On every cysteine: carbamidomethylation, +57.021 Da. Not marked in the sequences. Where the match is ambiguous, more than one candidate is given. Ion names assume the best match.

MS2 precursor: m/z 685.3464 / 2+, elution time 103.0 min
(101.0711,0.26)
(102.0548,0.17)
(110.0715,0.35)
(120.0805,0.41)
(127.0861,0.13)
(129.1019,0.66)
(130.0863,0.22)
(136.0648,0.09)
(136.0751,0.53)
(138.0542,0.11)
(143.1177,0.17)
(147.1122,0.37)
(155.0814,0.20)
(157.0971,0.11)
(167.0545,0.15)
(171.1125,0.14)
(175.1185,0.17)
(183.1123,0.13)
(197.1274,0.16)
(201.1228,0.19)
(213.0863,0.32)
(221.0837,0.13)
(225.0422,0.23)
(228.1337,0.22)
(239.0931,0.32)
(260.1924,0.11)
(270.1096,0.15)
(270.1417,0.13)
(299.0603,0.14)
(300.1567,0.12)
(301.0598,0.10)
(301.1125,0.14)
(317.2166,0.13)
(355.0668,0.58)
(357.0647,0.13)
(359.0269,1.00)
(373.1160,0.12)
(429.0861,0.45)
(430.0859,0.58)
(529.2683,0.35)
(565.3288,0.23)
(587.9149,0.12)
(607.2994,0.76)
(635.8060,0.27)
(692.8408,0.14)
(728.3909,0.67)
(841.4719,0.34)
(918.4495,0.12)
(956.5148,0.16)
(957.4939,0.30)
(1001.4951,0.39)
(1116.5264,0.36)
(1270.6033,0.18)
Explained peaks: 147.1122 y1 +K, 260.1924 y2 +L, 317.2166 y3 +G, 565.3288 y5 +TF, 728.3909 y6 +Y, 841.4719 y7 +I, 1001.4951 y8 +C, 1116.5264 y9 +D, 607.2994 y10++ +P, 1270.6033 y11 +G, 635.8060 y11++, 157.0971 b2 +VG, 130.0863 y1-NH3, 129.1019 a2, 127.0861 GP-CO internal, 143.1177 GL-CO internal, 155.0814 GP internal, 171.1125 GL internal, 213.0863 PD internal, 373.1160 PDC internal, 120.0805 immonium F, 136.0751 immonium Y
Candidate: VGPDCIYTFGLK
Confidence in the match: firm, 99%
Not ruled out: none
Modifications: only the fixed ones; Chemical formula: C63H96N14O18S; Monoisotopic mass: 1368.6748 Da; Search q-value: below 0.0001; Taxon: Bacillus atrophaeus; Measured neutral mass: 1368.678 Da; Order taken from the database: T8-F9

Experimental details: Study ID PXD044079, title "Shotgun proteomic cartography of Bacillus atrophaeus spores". The material is from Bacillus atrophaeus ATCC 9372. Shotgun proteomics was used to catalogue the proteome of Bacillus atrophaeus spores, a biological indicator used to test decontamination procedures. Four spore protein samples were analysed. Experimental condition: strain: ATCC 9372; material: spores; extract: SDS-PAGE single band, trypsin digest. Proteolytic enzyme: trypsin. Mass spectrometer used: Q Exactive HF.